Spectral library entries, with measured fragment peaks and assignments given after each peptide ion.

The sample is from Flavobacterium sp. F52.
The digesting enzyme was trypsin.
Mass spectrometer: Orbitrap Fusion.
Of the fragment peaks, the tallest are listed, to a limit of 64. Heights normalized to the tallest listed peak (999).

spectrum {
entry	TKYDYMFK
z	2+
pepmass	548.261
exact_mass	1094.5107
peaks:
  983.492/41
  871.544/44
  866.372/999 = y6
  854.459/35
  853.420/54
  848.363/55 = y6-H2O
  846.472/41
  844.441/56
  803.351/74
  802.387/83
  802.331/64 = b6
  800.396/49
  784.454/36
  731.357/39
  729.357/34
  704.321/72
  703.308/160 = y5
  687.358/49
  654.295/33
  644.312/41
  633.353/38
  630.376/39
  624.320/33
  614.338/49
  588.286/116 = y4
  581.221/34
  571.331/35
  540.282/66
  539.808/43
  539.774/42
  539.297/71
  539.249/130 = precursor-H2O++
  527.266/88
  526.780/33
  526.770/53
  526.751/51
  518.259/63
  508.238/64 = b4
  507.241/35
  497.740/138 = y7++
  492.768/38
  491.743/66
  491.253/174
  489.722/67
  489.226/58 = y7-NH3++
  488.277/42
  483.232/50
  482.245/41
  450.213/51
  442.159/287 = internal YDY
  441.228/41
  425.218/76 = y3
  409.717/46
  396.168/43
  320.165/33
  313.132/42
  312.177/46
  311.139/33
  295.108/34 = internal YM
  294.186/178 = y2
  279.102/107
  251.124/38
  244.167/39
  230.153/41 = b2
}
Confidence in the match: 0.99